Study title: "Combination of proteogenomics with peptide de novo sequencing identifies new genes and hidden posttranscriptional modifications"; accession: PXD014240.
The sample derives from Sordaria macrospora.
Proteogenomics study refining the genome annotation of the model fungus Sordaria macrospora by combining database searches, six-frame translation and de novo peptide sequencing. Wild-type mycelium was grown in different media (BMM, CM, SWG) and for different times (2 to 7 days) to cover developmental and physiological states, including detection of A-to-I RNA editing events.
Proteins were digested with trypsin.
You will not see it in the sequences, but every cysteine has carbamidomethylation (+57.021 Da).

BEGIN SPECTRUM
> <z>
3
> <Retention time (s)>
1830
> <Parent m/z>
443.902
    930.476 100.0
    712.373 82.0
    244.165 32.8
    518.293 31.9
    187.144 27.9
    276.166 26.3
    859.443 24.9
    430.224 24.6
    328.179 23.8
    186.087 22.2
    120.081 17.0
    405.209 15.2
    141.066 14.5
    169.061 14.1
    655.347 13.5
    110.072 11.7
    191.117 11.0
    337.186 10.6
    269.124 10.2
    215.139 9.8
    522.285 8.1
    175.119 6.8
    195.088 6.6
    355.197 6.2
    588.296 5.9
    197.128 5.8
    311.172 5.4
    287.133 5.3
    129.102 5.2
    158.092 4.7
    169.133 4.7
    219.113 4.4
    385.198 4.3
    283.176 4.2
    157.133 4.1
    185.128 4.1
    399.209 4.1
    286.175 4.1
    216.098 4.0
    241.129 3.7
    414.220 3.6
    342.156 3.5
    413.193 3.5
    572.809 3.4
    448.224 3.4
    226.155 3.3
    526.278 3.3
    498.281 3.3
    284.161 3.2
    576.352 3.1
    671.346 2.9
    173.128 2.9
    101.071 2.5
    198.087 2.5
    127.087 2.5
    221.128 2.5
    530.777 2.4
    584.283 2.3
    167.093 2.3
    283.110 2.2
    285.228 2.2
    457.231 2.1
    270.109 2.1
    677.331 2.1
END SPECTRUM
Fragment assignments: 175.12 = y1 +R, 276.17 = y2 +T, 405.21 = y3 +E, 518.29 = y4 +I, 655.35 = y5 +H, 328.18 = y5++, 712.37 = y6 +G, 859.44 = y7 +F, 430.22 = y7++, 930.48 = y8 +A, 522.29 = y9++ +I, 572.81 = y10++ +T, 186.09 = b2 +AN, 287.13 = b3 +T, 457.23 = y8-NH3++, 169.06 = b2-NH3, 269.12 = b3-H2O, 270.11 = b3-NH3, 158.09 = a2, 157.13 = int. IA-CO, 167.09 = int. GH-CO, 185.13 = int. IA, 187.14 = int. TI-CO, 191.12 = int. AF-CO, 195.09 = int. GH, 197.13 = int. TI-H2O, 198.09 = int. NT-H2O, 215.14 = int. TI, 216.10 = int. NT, 219.11 = int. AF, 286.18 = int. TIA, 342.16 = int. FGH, 413.19 = int. AFGH, 110.07 = imm(H), 120.08 = imm(F)
Candidate peptides: {"ANTIAFGHIETR": "99%"}
Elemental formula: C58H92N18O18
Matched intensity: 78%
Bond coverage: 10 of 11
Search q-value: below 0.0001
Source protein: 3-oxoacyl-[acyl-carrier-protein] reductase (SMACR_08576, A0A8S8ZXY4)
Location: 199-210
Species: Sordaria macrospora
Precursor neutral mass: 1328.684 Da